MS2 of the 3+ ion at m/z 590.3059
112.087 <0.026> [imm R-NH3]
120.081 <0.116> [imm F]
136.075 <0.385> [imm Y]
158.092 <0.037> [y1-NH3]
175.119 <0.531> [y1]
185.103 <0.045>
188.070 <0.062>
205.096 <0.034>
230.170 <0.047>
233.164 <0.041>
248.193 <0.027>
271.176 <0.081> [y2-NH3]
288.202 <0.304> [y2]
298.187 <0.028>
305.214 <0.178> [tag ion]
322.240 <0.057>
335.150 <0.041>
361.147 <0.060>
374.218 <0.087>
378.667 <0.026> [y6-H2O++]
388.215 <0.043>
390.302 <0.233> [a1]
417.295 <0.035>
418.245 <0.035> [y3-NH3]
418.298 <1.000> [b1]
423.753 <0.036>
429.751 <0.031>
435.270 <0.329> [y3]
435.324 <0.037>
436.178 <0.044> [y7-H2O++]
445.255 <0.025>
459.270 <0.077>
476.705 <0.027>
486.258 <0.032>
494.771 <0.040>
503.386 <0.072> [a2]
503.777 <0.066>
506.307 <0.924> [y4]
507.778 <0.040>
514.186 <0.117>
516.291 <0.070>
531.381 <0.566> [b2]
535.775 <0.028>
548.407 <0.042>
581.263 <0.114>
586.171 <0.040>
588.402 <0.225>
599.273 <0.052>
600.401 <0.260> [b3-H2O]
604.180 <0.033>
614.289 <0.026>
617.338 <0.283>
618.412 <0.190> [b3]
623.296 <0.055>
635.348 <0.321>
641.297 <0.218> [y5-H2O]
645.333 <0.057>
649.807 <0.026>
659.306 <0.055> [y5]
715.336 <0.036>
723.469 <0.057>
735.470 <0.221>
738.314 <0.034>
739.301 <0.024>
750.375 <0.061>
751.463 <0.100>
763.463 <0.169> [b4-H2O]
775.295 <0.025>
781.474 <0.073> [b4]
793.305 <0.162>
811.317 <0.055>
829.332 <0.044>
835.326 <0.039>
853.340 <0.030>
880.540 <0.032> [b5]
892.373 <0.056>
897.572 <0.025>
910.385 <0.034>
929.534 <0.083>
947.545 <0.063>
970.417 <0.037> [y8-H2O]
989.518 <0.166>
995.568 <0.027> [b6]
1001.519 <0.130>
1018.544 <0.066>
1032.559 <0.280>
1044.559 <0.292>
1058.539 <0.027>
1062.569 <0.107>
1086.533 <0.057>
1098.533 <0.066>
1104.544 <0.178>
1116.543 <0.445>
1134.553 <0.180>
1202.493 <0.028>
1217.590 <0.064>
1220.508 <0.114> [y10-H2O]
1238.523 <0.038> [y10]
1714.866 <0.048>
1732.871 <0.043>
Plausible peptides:
1. (+304.21)-LLSYVDDEAFIR, carrying an aluminium ion in place of three protons (+23.958 Da) at an undetermined site 90%
Precursor neutral mass: 1767.896 Da

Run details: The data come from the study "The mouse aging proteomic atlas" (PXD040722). The analysed material came from Mus musculus. Conditions of this sample: strain: C57BL/6J; genotype: wild type; mixed in run: ages 6, 15, 24 and 30 months. The digest was prepared with trypsin. Instrument: Orbitrap Fusion Lumos.